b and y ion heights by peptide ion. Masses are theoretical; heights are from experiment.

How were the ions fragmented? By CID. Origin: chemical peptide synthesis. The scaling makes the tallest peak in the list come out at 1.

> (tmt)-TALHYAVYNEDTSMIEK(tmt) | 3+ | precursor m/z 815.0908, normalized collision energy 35
x=326.703 y=0.150 b4²⁺
x=331.218 y=0.010 b1
x=375.225 y=0.020 y4²⁺
x=376.276 y=0.310 y1
x=402.255 y=0.050 b2
x=408.234 y=0.260 b5²⁺
x=443.753 y=0.660 b6²⁺
x=493.287 y=0.580 b7²⁺
x=505.318 y=0.850 y2
x=515.339 y=0.170 b3
x=574.819 y=0.200 b8²⁺
x=618.402 y=0.720 y3
x=631.840 y=0.330 b9²⁺
x=648.321 y=0.020 y9²⁺
x=652.398 y=0.230 b4
x=696.361 y=0.540 b10²⁺
x=729.853 y=0.060 y10²⁺
x=749.443 y=0.450 y4
x=753.875 y=0.690 b11²⁺
x=779.387 y=0.050 y11²⁺
x=804.399 y=0.280 b12²⁺
x=836.475 y=0.420 y5
x=847.915 y=0.400 b13²⁺
x=886.498 y=0.120 b6
x=896.437 y=0.090 y13²⁺
x=913.435 y=0.570 b14²⁺
x=937.523 y=0.270 y6
x=964.967 y=0.030 y14²⁺
x=969.977 y=1.000 b15²⁺
x=985.567 y=0.230 b7
x=1034.498 y=0.370 b16²⁺
x=1052.550 y=0.260 y7
x=1148.630 y=0.090 b8
x=1181.592 y=0.120 y8
x=1262.673 y=0.030 b9
x=1295.635 y=0.130 y9
x=1391.716 y=0.010 b10
x=1458.698 y=0.100 y10
x=1506.743 y=0.010 b11
x=1557.767 y=0.020 y11
x=1628.804 y=0.010 y12

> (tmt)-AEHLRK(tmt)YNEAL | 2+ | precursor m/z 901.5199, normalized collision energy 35
x=301.207 y=0.040 b1
x=430.250 y=0.080 b2
x=567.309 y=0.080 b3
x=597.380 y=0.060 b6²⁺
x=609.288 y=0.010 y5
x=618.369 y=0.020 y8²⁺
x=678.911 y=0.120 b7²⁺
x=680.393 y=0.070 b4
x=686.899 y=0.430 y9²⁺
x=735.933 y=0.380 b8²⁺
x=751.420 y=0.040 y10²⁺
x=800.454 y=1.000 b9²⁺
x=836.494 y=0.690 b5
x=966.546 y=0.080 y6
x=1122.647 y=0.060 y7
x=1235.731 y=0.030 y8
x=1356.815 y=0.020 b7
x=1372.790 y=0.080 y9
x=1501.832 y=0.030 y10

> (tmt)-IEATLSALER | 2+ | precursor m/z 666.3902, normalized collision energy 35
x=288.161 y=0.020 y5²⁺
x=343.254 y=0.120 b1
x=344.703 y=0.030 y6²⁺
x=417.246 y=0.030 y3
x=430.745 y=0.020 y8²⁺
x=472.297 y=0.120 b2
x=488.283 y=0.050 y4
x=495.267 y=0.020 y9²⁺
x=543.334 y=0.130 b3
x=575.315 y=0.040 y5
x=644.382 y=1.000 b4
x=688.399 y=0.050 y6
x=757.466 y=0.100 b5
x=789.446 y=0.080 y7
x=844.498 y=0.080 b6
x=860.484 y=0.160 y8
x=915.535 y=0.120 b7
x=989.526 y=0.290 y9
x=1028.619 y=0.060 b8
x=1157.661 y=0.130 b9

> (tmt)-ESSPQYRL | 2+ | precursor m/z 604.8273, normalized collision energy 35
x=359.213 y=0.222 b1
x=446.245 y=0.148 b2
x=451.266 y=0.037 y3
x=533.277 y=0.481 b3
x=539.280 y=1.000 b7²⁺
x=579.325 y=0.037 y4
x=676.378 y=0.185 y5
x=758.388 y=0.667 b5
x=763.410 y=0.111 y6
x=850.442 y=0.370 y7
x=921.452 y=0.222 b6

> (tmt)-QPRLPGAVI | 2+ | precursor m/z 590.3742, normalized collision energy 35
x=231.170 y=0.020 y2
x=358.229 y=0.140 b1
x=359.229 y=0.020 y4
x=362.737 y=0.020 b4²⁺
x=411.763 y=0.010 y8²⁺
x=439.774 y=0.020 b6²⁺
x=456.282 y=0.060 y5
x=475.293 y=0.330 b7²⁺
x=524.827 y=1.000 b8²⁺
x=569.366 y=0.060 y6
x=611.383 y=0.030 b3
x=724.467 y=0.030 b4
x=725.467 y=0.020 y7
x=821.519 y=0.010 b5
x=822.520 y=0.310 y8
x=949.578 y=0.060 b7
x=1048.646 y=0.020 b8

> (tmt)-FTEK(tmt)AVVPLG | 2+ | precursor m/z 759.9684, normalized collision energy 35
x=286.176 y=0.040 y3
x=385.245 y=0.010 y4
x=456.808 y=0.020 y7²⁺
x=518.316 y=0.100 b5²⁺
x=567.850 y=0.500 b6²⁺
x=607.329 y=0.020 b3
x=617.384 y=1.000 b7²⁺
x=665.910 y=0.090 b8²⁺
x=722.452 y=0.170 b9²⁺
x=912.608 y=0.020 y7
x=1134.692 y=0.060 b6
x=1233.761 y=0.150 b7

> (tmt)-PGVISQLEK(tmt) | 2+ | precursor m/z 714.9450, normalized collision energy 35
x=376.276 y=0.410 y1
x=384.244 y=0.320 b2
x=483.313 y=0.810 b3
x=505.318 y=0.300 y2
x=596.397 y=0.540 b4
x=618.402 y=0.320 y3
x=683.429 y=0.210 b5
x=746.461 y=0.170 y4
x=811.488 y=0.290 b6
x=833.493 y=1.000 y5
x=924.572 y=0.280 b7
x=946.577 y=0.960 y6
x=1045.646 y=0.130 y7
x=1053.614 y=0.510 b8
x=1102.667 y=0.140 y8